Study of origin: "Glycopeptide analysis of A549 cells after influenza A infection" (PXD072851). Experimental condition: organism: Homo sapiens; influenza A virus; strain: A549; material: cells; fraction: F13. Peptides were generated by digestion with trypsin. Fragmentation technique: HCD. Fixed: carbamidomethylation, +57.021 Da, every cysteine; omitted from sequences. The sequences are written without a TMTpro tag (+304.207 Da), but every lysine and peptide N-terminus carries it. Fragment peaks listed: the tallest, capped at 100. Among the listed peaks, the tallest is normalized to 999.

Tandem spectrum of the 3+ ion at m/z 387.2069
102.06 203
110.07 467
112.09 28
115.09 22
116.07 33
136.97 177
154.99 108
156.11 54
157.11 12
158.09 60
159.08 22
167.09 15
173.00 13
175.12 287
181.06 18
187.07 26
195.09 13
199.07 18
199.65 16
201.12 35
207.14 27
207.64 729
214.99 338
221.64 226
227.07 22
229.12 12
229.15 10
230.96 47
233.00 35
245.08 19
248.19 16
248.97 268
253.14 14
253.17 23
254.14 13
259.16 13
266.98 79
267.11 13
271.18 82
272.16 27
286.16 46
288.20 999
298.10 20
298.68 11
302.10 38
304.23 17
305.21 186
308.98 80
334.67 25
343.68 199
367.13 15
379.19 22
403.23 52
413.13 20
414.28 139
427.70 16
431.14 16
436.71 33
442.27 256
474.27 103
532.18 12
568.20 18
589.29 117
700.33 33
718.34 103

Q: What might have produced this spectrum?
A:
- HEDADIR: firm

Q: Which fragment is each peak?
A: y_2 288.20, imm H 110.07, y_1 175.12, b_1 442.27, b_1++ 221.64, imm E 102.06, b_3++ 343.68, cleaved tag 305.21, a_1 414.28, y_5 589.29, y_4 474.27, y_6 718.34, y_2-NH3 271.18, y_1-NH3 158.09, y_3 403.23, b_2++ 286.16, int. DAD 302.10, int. DI-CO 201.12, y_6-H2O 700.33, b_5++ 436.71, imm R-NH3 112.09, int. DA 187.07, b_3-H2O++ 334.67, int. DA-CO 159.08, b_4++ 379.19, int. ED-H2O 227.07, int. ED 245.08, b_5-H2O++ 427.70, int. EDAD 431.14, int. DI 229.12, y_1-H2O 157.11

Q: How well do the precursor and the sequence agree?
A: The m/z should be 387.2057 in theory, so the error is +3.0 ppm.

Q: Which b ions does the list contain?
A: b1, b2, b3, b4 and b5.

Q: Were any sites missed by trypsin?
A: Zero.